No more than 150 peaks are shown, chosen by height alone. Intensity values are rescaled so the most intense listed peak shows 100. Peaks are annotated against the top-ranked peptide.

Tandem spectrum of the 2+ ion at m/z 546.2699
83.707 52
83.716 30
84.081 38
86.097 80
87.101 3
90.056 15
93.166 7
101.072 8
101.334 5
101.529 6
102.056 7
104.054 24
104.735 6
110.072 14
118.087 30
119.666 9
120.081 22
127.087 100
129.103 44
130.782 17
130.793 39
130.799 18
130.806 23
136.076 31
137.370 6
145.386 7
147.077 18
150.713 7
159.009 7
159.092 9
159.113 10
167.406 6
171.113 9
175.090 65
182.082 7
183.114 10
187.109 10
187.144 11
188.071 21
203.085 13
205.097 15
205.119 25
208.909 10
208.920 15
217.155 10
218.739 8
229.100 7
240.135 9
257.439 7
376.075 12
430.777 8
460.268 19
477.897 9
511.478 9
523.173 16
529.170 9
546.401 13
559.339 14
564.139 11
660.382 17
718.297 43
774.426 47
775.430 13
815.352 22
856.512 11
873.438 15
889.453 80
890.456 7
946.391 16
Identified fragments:
  205.097 y1 +W
  460.268 y3 +RV
  559.339 y4 +V
  660.382 y5 +T
  774.426 y6 +N
  889.453 y7 +D
  203.085 b2 +AM
  175.090 a2
  104.054 M immonium
  159.092 W immonium
  775.430 y6 M+1
  890.456 y7 M+1
Candidate: AMDNTVRVW (99%)
Elemental formula: C47H74N14O14S
Calculated mass: 1090.5230 Da
Error: +2.1 ppm
Share of listed intensity explained: 24%
Bond coverage: 6 of 8
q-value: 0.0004
Protein match: U5 small nuclear ribonucleoprotein 40 kDa protein (SNRNP40, Q96DI7)
Protein's organism: Homo sapiens
Observed mass: 1090.525 Da
Order not fixed by the main ion series: A1-M2, R7-V8

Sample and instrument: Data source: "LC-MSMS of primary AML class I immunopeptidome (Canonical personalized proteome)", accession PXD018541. This one is from Homo sapiens. About 98 million thawed leukemic blasts were snap-frozen. MHC class I peptides were immunopurified and analysed by label-free LC-MS/MS on a Q Exactive HF, mostly in two technical replicates per sample. Sample details: material: leukemic blasts; clinical group: acute myeloid leukemia; extract: MHC class I peptides. Measurement was carried out with no protease digestion. MS/MS acquired on Q Exactive HF.